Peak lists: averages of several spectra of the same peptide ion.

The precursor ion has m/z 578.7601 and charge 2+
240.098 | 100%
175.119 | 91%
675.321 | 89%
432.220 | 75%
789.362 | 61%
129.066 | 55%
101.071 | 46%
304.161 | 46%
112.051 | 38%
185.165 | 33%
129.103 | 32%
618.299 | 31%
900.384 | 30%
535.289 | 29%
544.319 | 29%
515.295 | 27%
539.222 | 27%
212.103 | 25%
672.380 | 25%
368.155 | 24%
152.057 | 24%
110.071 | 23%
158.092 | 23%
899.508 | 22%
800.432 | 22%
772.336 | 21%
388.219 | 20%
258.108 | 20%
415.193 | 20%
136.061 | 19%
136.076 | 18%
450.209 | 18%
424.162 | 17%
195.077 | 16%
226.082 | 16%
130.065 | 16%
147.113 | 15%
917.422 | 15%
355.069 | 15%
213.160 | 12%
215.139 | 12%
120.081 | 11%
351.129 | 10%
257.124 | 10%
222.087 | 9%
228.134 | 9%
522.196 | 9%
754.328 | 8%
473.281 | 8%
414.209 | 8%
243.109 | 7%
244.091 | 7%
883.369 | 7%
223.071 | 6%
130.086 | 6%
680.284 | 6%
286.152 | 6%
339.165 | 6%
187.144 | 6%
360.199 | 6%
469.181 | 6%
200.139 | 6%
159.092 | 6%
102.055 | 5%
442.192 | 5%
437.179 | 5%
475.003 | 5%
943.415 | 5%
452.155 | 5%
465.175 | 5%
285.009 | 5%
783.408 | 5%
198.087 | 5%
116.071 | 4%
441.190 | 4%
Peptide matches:
- E(-18.01)QQNGWQER (99%)
Elemental formula: C48H69N17O17; Monoisotopic mass: 1155.5057 Da; Bond coverage: 7 of 8; Source protein: Cell division protein ZapB (zapB, P0AF36); Organism: Escherichia coli; Order not shown by the fragments: E1-Q2
Assigned peaks: 101.071 -> immonium Q | 102.055 -> immonium E | 158.092 -> y1-NH3 | 159.092 -> immonium W | 175.119 -> y1 | 212.103 -> a2 | 222.087 -> b2-H2O | 223.071 -> b2-NH3 | 240.098 -> b2 | 243.109 -> int. QN | 257.124 -> int. QQ | 258.108 -> int. QE | 286.152 -> y2-H2O | 304.161 -> y2 | 351.129 -> b3-NH3 | 368.155 -> b3 | 414.209 -> y3-H2O | 415.193 -> y3-NH3 | 432.220 -> y3 | 450.209 -> y7-H2O++ | 465.175 -> b4-NH3 | 522.196 -> b5-NH3 | 539.222 -> b5 | 618.299 -> y4 | 675.321 -> y5 | 772.336 -> y6-NH3 | 789.362 -> y6 | 917.422 -> y7

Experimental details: Sampled organism(s): Escherichia coli. Fragmentation was done with HCD.